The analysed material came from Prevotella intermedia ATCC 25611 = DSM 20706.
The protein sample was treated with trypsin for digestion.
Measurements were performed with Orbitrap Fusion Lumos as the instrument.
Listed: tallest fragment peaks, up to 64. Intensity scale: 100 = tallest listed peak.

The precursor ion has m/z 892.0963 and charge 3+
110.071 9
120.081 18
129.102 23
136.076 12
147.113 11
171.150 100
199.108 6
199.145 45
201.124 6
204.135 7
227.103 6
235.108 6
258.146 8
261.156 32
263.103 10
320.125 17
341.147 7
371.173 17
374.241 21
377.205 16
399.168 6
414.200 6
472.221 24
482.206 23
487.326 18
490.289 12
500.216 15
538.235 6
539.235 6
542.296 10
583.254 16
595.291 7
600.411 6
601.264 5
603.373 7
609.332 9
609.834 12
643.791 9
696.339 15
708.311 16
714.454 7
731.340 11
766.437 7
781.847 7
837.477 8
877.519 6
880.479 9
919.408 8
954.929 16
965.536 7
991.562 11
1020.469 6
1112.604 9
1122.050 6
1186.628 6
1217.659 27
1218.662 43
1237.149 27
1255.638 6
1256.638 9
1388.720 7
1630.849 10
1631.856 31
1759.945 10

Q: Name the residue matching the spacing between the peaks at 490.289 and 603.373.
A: Difference 113.084, in line with leucine or isoleucine (L/I) (residue mass 113.084).

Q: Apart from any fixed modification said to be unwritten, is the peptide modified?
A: Yes, this peptide has deamidation on N2.

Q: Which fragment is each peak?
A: 147.113 is y1 | 377.205 is y3 | 490.289 is y4 | 603.373 is y5 | 766.437 is y6 | 837.477 is y7 | 965.536 is y8 | 1112.604 is y9 | 1388.720 is y11 | 263.103 is b2 | 320.125 is b3 | 1020.469 is b9 | 643.791 is b11^2+ | 708.311 is b12^2+ | 781.847 is b13^2+ | 919.408 is b15^2+ | 954.929 is b16^2+ | 129.102 is y1-18 | 258.146 is y2-18 | 235.108 is a2 | 110.071 is H immonium | 120.081 is F immonium | 136.076 is Y immonium

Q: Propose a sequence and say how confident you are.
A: FN[+0.9840]GLSKDEQHEEFFQAYIITEK
Posterior probability: 98%

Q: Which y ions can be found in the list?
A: y1, y3, y4, y5, y6, y7, y8, y9 and y11.